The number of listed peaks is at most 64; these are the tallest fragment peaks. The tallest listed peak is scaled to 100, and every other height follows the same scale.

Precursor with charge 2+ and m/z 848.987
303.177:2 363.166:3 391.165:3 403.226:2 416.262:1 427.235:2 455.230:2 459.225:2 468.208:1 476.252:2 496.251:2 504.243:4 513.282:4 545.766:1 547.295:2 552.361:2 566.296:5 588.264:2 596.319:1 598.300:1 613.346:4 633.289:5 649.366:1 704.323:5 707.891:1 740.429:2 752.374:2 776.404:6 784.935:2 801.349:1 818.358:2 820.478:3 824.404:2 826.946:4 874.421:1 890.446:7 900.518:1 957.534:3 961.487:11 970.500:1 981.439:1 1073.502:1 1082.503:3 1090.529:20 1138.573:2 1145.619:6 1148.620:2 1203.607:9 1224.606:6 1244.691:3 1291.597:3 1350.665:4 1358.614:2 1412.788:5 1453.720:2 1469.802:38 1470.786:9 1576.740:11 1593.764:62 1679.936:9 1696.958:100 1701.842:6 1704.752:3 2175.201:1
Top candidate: KVPQVSTPTLVE(+57.02)VSR
Probability correct: 30%
Lower-ranked matches: another sequence or form, 70%
Observed mass: 1695.959 Da
Fragment assignments:
- 552.36: b5
- 740.43: b7
- 784.94: y14++
- 957.53: y8
- 1145.62: y10
- 1244.69: y11
- 1469.80: y13
- 1696.96: prec

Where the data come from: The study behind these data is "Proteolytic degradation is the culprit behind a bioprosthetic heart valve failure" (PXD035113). Species of origin: Homo sapiens. Digest: trypsin. Measured on maXis.